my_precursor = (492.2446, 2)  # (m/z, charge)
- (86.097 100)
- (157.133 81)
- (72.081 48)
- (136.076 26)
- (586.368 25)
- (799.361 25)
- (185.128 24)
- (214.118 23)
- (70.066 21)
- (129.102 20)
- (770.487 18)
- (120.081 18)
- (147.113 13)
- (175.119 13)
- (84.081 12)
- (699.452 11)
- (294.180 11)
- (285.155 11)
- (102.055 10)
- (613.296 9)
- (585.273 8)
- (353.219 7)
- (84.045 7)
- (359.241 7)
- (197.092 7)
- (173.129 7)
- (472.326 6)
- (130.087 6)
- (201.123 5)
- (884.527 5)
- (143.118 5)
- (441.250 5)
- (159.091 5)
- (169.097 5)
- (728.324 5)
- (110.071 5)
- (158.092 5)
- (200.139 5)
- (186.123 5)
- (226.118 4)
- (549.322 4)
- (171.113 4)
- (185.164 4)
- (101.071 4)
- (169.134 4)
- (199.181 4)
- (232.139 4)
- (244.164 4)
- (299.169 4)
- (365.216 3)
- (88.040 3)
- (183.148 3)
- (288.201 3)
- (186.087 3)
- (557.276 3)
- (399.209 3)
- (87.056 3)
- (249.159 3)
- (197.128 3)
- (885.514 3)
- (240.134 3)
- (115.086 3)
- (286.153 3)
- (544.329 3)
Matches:
* AIADGDFFK (confidence 99%)
PTMs: none
Chemical formula: C46H66N10O14
Calculated monoisotopic mass: 982.4760 Da
Precursor error: -1.4 ppm
Backbone bonds with an ion: 6 of 8
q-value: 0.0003
Measured neutral mass: 982.475 Da
Order not fixed by the main ion series: A1-I2, G5-D6
Peak annotations:
84.081  imm K-NH3
86.097  imm L/I
88.040  imm D
120.081  imm F
129.102  y1-H2O
130.087  y1-NH3
147.113  y1
157.133  a2
185.128  b2
294.180  y2
441.250  y3
613.296  y5
728.324  y6
799.361  y7

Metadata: Digestion was done with trypsin.